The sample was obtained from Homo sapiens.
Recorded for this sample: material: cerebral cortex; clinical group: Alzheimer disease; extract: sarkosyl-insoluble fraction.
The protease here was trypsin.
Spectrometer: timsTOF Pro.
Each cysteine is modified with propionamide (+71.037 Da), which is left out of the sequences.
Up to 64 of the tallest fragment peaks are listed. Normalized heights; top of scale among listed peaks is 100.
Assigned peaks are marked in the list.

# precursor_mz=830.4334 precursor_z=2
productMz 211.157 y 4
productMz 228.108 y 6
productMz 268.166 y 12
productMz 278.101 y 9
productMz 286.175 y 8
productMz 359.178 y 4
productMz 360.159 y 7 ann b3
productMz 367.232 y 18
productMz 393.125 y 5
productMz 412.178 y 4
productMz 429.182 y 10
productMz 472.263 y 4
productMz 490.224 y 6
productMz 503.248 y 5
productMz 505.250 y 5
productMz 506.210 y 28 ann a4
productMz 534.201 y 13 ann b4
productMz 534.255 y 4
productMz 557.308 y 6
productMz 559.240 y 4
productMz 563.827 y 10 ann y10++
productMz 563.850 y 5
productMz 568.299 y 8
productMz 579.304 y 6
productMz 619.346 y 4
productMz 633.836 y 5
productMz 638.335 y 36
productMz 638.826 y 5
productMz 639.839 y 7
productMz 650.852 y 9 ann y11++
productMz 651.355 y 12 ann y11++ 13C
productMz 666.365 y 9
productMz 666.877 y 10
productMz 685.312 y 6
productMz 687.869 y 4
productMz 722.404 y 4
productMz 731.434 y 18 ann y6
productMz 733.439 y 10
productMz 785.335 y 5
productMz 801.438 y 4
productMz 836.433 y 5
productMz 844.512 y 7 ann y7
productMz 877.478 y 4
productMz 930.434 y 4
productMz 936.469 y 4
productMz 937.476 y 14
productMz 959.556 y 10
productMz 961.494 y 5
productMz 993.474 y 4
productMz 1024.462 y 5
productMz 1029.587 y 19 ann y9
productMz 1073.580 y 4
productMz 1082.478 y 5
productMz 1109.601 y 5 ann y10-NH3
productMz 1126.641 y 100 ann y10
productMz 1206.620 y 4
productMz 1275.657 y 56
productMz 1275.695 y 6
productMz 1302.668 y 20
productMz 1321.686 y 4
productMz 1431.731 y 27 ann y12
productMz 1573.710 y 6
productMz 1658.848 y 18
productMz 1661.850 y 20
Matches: {"IDMCPANILQETLK": "strong"}
Molecular formula: C71H122N18O23S2 | Theoretical neutral mass: 1658.8372 Da | Error: +9.1 ppm | Share of listed intensity explained: 37% | Cleavages seen: 6 of 13 | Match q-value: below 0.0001 | Protein: GTP-binding protein 1 (GTPBP1, O00178) | Residues: 310-323 | Organism: Homo sapiens